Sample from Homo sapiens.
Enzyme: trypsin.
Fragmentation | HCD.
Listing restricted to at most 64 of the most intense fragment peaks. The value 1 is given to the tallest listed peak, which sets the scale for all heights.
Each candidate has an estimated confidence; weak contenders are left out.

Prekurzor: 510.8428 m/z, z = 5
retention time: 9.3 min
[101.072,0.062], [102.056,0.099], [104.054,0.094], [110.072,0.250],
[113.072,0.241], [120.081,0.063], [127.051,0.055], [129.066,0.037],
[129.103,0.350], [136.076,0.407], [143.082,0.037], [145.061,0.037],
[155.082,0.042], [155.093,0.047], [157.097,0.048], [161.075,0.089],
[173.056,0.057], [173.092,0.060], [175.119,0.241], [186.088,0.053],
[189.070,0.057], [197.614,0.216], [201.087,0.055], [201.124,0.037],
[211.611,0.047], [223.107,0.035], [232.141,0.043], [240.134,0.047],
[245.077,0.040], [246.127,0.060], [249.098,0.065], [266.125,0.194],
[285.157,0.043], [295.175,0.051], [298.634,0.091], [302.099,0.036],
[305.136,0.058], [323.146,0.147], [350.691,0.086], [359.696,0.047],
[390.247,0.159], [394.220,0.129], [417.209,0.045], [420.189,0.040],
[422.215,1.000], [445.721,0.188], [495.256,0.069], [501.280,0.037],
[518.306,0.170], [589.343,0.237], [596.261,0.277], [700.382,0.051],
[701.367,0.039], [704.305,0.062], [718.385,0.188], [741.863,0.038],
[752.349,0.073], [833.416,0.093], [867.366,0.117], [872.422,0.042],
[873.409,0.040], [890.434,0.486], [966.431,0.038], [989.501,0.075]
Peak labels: y1 +R = 175.119 | y3 +SK = 390.247 | y4 +Q = 518.306 | y5 +A = 589.343 | y5++ = 295.175 | y6 +E = 718.385 | y6++ = 359.696 | y6+++ = 240.134 | y7 +D = 833.416 | y7++ = 417.209 | y8 +G = 890.434 | y8++ = 445.721 | y9 +V = 989.501 | y9++ = 495.256 | y13++ = 741.863 | b5 = 596.261 | b5++ = 298.634 | b7 +VG = 752.349 | y4-NH3 = 501.280 | y6-H2O++ = 350.691 | y8-H2O = 872.422 | y8-NH3 = 873.409 | int. GV-CO = 129.103 | int. GD-CO = 145.061 | int. GV = 157.097 | int. GM-CO = 161.075 | int. GD = 173.056 | int. EA-CO = 173.092 | int. QG = 186.088 | int. GM = 189.070 | int. EA = 201.087 | int. DE = 245.077 | int. QGV = 285.157 | int. GDE = 302.099 | imm Q = 101.072 | imm E = 102.056 | imm M = 104.054 | imm H = 110.072 | imm Y = 136.076
Ranked matches: {"(+43.01)-HQGVMVGMGQKDSYVGDEAQSKR": "99%"}
Modifications: carbamylation on the N-terminus; Calculated monoisotopic mass: 2549.1751 Da; Mass error: +1.0 ppm; Order taken from the database: H1-M5, V6-G7, M8-Q10, K11-Y14, S21-K22